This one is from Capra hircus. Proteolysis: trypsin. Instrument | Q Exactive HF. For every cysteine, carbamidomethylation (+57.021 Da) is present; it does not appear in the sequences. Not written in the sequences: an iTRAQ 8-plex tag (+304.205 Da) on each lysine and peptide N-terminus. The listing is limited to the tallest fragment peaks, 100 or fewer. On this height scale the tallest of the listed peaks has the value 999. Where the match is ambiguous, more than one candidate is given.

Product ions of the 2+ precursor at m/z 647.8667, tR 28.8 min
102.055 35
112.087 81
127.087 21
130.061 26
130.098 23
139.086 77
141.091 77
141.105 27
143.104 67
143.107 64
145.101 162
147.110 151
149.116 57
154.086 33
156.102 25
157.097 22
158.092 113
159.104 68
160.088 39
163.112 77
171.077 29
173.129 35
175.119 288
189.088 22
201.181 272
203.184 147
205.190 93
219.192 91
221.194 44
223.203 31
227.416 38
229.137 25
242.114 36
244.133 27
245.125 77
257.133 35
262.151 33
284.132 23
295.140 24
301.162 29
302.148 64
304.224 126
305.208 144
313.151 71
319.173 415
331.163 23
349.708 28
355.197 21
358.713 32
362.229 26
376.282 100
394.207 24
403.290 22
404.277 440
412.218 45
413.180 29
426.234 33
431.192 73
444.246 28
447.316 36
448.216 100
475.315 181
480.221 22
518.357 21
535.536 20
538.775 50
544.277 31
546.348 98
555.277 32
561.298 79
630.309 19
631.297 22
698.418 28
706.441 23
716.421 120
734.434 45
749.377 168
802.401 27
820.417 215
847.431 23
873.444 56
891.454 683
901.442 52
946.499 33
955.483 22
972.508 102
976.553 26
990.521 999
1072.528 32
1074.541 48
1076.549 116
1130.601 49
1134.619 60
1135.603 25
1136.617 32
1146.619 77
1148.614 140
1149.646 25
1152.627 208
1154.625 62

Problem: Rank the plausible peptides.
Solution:
1. VAATSIEGSR	0.99

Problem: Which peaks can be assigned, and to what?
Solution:
175.119,y1
262.151,y2
319.173,y3
448.216,y4
561.298,y5
749.377,y7
820.417,y8
891.454,y9
404.277,b1
475.315,b2
546.348,b3
734.434,b5
976.553,b7
158.092,y1-NH3
245.125,y2-NH3
301.162,y3-H2O
302.148,y3-NH3
431.192,y4-NH3
544.277,y5-NH3
631.297,y6-NH3
802.401,y8-H2O
873.444,y9-H2O
716.421,b5-H2O
376.282,a1
447.316,a2
518.357,a3
706.441,a5
171.077,internal-TS-H2O
189.088,internal-TS
331.163,internal-AATS
102.055,imm. E
112.087,imm. R-NH3

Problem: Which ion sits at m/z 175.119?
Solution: The identity of the m/z 175.119 peak is y1: the last residue (R), charge 1+.